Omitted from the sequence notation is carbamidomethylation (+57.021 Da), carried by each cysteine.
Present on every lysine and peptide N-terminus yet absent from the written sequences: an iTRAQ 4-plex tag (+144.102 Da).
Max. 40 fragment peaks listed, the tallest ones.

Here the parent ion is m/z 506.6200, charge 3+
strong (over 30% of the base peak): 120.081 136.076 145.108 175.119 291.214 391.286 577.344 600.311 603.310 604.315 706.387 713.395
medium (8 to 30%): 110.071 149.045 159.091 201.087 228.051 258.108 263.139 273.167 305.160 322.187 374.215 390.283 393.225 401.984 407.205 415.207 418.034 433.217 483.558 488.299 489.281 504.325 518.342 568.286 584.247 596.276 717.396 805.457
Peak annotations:
y1: 175.119
y2: 322.187
y3: 393.225
y5: 577.344
y6: 706.387
y7: 805.457
b1: 273.167
b2: 374.215
b4: 600.311
b5: 713.395
y2-NH3: 305.160
y4-H2O: 488.299
y4-NH3: 489.281
imm F: 120.081
intact tag: 145.108
Ranking:
1. QTPELVEALAFR (almost certain)
Mods: only the fixed ones
Theoretical neutral mass: 1516.8371 Da
Mass error: +0.7 ppm
Cleavages seen: 9 of 11
Protein's organism: Mus musculus
Observed mass: 1516.838 Da
Peptide ends: one end was not made by the enzyme

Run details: Sample source (organism): Mus musculus. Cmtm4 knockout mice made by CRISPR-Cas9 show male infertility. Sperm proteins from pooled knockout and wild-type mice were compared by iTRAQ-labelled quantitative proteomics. Experimental condition: material: sperm; itraq mix: Cmtm4 knockout and wild type. The digesting enzyme was trypsin. Spectra were acquired on Q Exactive.